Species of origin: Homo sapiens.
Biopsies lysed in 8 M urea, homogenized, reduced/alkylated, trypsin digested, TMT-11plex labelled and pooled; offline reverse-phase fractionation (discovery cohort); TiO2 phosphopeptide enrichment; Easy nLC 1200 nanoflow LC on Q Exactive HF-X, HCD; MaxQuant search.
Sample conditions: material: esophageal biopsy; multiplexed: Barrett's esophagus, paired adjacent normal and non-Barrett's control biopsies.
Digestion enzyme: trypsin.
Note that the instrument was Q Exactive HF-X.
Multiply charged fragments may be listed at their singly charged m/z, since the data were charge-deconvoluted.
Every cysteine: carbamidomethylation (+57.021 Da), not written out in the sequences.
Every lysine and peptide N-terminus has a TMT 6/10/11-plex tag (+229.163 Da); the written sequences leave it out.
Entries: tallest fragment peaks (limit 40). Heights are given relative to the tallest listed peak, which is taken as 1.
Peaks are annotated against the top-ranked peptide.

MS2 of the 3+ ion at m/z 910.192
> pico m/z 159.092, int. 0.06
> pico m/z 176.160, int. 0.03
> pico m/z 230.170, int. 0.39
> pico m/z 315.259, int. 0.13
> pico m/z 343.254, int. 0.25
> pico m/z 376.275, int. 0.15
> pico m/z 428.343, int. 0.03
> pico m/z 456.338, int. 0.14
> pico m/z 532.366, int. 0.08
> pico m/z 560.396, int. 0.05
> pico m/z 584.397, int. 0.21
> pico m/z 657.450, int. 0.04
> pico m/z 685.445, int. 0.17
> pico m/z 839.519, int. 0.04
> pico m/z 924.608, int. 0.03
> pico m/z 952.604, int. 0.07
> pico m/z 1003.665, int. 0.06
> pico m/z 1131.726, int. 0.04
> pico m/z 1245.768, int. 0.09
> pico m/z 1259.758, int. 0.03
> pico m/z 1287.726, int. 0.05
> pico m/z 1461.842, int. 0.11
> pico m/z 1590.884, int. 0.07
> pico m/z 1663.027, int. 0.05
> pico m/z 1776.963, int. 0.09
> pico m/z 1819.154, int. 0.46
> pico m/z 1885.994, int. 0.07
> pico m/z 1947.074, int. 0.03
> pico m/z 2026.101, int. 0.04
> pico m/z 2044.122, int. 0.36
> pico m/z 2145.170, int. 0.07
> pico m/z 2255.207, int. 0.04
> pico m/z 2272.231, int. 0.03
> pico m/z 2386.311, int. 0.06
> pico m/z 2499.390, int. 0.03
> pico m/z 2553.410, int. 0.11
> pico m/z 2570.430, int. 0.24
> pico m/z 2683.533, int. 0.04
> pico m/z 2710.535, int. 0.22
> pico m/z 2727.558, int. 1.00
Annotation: 159.09 imm(W), 230.17 cleaved tag, 315.26 a1, 343.25 b1, 376.28 y1, 428.34 a2, 456.34 b2, 532.37 y3, 584.40 b3, 657.45 a4, 685.45 b4, 839.52 b6, 924.61 a7, 952.60 b7, 1003.67 y5, 1131.73 y6, 1245.77 y7, 1461.84 y9, 1590.88 y10, 1776.96 y11, 1947.07 y13, 2026.10 y14-H2O, 2044.12 y14, 2145.17 y15, 2255.21 y16-H2O, 2386.31 y17
ID: IIQTPGLWESENQNKGVK
Estimated probability: 99%
Modified residues: only the fixed ones; Calculated monoisotopic mass: 2727.5528 Da; Matched intensity: 54%; Bonds covered: 14 of 17; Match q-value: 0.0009; Precursor neutral mass: 2727.554 Da